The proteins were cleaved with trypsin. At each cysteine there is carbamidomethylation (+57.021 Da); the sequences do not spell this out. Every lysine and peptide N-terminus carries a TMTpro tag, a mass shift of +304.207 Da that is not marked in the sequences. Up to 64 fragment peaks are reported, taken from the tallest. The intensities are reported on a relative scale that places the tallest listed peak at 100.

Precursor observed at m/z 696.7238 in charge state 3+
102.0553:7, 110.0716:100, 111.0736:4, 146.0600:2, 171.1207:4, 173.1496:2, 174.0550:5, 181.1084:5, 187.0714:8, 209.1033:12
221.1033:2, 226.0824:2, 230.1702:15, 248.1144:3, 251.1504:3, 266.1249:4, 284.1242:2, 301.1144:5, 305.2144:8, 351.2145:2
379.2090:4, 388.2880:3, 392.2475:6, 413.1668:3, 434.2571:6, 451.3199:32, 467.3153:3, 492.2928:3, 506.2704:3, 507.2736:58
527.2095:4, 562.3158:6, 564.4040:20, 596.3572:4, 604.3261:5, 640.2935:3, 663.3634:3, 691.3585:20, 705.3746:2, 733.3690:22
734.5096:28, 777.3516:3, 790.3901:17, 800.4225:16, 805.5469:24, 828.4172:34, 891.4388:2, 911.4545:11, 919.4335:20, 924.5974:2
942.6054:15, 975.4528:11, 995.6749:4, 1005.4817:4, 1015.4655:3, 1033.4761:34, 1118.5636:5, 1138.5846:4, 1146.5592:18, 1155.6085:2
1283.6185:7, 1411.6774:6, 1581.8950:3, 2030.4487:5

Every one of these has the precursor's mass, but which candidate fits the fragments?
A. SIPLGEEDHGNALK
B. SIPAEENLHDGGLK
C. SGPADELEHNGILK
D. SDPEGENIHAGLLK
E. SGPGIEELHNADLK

D - SDPEGENIHAGLLK.

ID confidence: 0.99
Marked peaks: 110.0716 (Imm-H), 507.2736 (b2+), 1033.4761 (b7+), 451.3199 (y1+), 734.5096 (y4+), 805.5469 (y5+), 733.3690 (b4+), 564.4040 (y2+), 919.4335 (b6+), 1146.5592 (b8+), 790.3901 (b5+), 942.6054 (y6+), 209.1033 (internal HA), 305.2144 (cleaved tag), 187.0714 (internal EG), 102.0553 (Imm-E), 1283.6185 (b9+), 1411.6774 (b11+), 392.2475 (b1+), 181.1084 (internal HA-CO), 301.1144 (internal GEN), 1118.5636 (a8+), 604.3261 (b3+), 379.2090 (internal IHAG), 111.0736 (Imm-H iso1), 527.2095 (internal PEGEN), 266.1249 (internal HAG), 1005.4817 (a7+), 413.1668 (internal PEGE), 640.2935 (internal PEGENI), 1581.8950 (y12+), 1015.4655 (b7-H2O+), 251.1504 (internal IH), 705.3746 (a4+), 891.4388 (a6+), 284.1242 (internal PEG)